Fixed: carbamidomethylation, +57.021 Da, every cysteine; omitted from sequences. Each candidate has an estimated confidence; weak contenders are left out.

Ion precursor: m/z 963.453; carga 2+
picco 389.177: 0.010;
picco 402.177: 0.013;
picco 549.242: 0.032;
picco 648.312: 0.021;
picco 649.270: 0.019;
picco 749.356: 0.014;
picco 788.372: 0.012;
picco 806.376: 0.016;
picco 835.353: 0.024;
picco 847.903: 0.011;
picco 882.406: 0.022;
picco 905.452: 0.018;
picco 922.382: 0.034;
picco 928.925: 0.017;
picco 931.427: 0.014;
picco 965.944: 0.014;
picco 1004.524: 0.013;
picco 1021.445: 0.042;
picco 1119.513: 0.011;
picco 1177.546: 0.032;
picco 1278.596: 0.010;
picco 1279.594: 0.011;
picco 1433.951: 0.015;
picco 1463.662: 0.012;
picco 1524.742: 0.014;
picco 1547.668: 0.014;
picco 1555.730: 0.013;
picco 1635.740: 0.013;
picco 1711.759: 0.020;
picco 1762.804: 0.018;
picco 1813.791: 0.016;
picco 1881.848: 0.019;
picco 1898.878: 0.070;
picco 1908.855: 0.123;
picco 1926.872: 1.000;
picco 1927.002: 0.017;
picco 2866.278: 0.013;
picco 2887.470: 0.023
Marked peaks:
ion	m/z
y9	1021.445
y8	922.382
b4	549.242
y11	1177.546
y7	835.353
b5	648.312
y6	649.270
b8	905.452
b7	806.376
b6	749.356
y14	1524.742
b3	402.177
b9	1004.524
b7-H2O	788.372
y12 13C	1279.594
y12	1278.596
Shortlist:
1. NTWFVTGVVSWGEGCAR	confident
Molecular formula: C86H124N24O25S; Calculated monoisotopic mass: 1924.8890 Da; Cleavages seen: 9 of 16; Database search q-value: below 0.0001; Precursor neutral mass: 1924.891 Da; Order taken from the database: N1-W3, G12-R17

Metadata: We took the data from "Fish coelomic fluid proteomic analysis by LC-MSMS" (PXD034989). Cleaved with trypsin. Data acquired on timsTOF Pro.